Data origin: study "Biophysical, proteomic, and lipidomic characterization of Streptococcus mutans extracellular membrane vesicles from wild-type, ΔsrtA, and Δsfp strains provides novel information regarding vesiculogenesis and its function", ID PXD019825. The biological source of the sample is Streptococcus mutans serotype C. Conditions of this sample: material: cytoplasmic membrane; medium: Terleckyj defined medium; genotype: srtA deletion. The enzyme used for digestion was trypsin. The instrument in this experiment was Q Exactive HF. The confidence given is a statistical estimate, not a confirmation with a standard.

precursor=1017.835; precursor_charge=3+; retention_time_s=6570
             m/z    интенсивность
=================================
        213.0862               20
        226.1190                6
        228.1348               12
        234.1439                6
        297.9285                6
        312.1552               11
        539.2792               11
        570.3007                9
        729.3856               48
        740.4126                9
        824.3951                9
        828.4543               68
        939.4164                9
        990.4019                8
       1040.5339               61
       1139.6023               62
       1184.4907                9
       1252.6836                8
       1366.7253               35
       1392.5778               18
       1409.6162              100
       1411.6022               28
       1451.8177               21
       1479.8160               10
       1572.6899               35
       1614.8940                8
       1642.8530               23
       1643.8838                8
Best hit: TRVLSGDVPDVINIYPQNMDFQEWSK (0.90)
Modified residues: none | Theoretical neutral mass: 3050.4808 Da | Matched intensity: 91% | Backbone bonds with an ion: 12 of 25 | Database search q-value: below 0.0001 | From protein: Multiple sugar-binding protein (msmE, Q00749) | Measured neutral mass: 3050.483 Da
What each peak is:
m/z 234.14: y2
m/z 824.40: y6
m/z 939.42: y7
m/z 1184.49: y9
m/z 1409.62: y11
m/z 1572.69: y12
m/z 729.39: b7
m/z 828.45: b8
m/z 1040.53: b10
m/z 1139.60: b11
m/z 570.30: b11(2+)
m/z 1252.68: b12
m/z 1366.73: b13
m/z 1479.82: b14
m/z 740.41: b14(2+)
m/z 1642.85: b15
m/z 1392.58: y11-17
m/z 1451.82: a14
m/z 213.09: internal PD
m/z 226.12: internal PQ
m/z 228.13: internal IN
m/z 312.16: internal DVP
m/z 539.28: internal PDVIN